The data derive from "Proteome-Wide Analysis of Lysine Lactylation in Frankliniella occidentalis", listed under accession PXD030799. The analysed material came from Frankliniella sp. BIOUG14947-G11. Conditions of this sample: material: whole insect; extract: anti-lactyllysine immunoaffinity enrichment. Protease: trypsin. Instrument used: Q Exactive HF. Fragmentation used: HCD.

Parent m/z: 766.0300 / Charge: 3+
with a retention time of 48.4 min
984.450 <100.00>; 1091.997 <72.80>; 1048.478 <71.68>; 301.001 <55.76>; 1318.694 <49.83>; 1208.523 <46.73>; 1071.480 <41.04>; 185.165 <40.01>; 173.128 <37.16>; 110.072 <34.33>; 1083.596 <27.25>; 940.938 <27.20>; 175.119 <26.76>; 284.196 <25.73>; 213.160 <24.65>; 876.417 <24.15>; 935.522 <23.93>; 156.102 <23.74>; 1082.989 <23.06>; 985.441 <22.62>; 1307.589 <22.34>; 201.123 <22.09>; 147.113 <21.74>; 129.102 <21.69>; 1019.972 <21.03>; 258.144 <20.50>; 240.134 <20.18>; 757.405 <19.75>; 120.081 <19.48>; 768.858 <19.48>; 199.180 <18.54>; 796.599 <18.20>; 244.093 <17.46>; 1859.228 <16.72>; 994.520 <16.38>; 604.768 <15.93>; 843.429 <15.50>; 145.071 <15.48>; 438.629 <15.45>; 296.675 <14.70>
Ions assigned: y1 +R = 175.119, y14^2 = 876.417, y15^2 +E = 940.938, y16^2 +S = 984.450, y17^2 +A = 1019.972, y18^2 +G = 1048.478, y19^2 +S = 1091.997, b2 +IS = 201.123, b3 +G = 258.144, y19-H2O^2 = 1082.989, b3-H2O = 240.134, a2 = 173.128, IV-CO internal = 185.165, IV internal = 213.160, imm H = 110.072
Matches:
- ISGASEK[Lactyl]DIVHSGLDYTM[Oxidation]ER - outside chance, 25%
- ISGASEK[Lactyl]DIVH[Oxidation]SGLDYTMER - outside chance, 10%
The doubt is over which residue is modified.
Observed mass: 2295.068 Da